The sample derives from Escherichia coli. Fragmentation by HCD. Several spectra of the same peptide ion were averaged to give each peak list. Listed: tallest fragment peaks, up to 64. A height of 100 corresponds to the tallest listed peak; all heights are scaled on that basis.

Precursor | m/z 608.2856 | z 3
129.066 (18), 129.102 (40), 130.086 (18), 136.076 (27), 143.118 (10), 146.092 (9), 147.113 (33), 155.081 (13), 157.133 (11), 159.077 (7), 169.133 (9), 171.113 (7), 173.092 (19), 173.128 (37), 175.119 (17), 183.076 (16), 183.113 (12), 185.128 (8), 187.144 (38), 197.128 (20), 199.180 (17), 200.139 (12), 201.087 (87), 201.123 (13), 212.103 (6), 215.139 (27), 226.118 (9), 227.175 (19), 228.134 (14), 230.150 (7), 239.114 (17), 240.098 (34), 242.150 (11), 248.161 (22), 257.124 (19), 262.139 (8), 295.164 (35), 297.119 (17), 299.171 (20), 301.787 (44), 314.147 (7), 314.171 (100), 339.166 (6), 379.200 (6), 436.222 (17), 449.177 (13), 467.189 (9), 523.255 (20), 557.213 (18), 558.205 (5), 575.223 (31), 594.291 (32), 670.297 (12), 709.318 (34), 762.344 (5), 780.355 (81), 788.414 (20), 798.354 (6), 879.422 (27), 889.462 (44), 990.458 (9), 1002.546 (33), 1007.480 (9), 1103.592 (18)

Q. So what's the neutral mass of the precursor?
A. 1821.835 Da, found by subtracting 1.00728 from the m/z and multiplying the difference by 3.

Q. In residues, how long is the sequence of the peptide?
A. 17 residues in total.

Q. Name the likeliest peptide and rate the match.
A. QQGC(+57.02)TLQQVADASGMTK, probability 0.99

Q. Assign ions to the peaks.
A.
y8	780.355
y1-H2O	129.102
y7	709.318
b2-NH3	240.098
y1	147.113
y6	594.291
b5	575.223
y9	879.422
y2	248.161
y5	523.255
int(QVA)	299.171
b2	257.124
y1-NH3	130.086
b5-H2O	557.213
b2-H2O	239.114
y4	436.222
b3-NH3	297.119
b6-H2O	670.297
y10	1007.480
y10-NH3	990.458
y2-H2O	230.150
b3	314.147
y3	379.200
b7-H2O	798.354
y8-H2O	762.344

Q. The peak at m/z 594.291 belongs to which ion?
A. Assignment for m/z 594.291: y6, i.e. the last 6 residues (ASGMTK), charge 1+.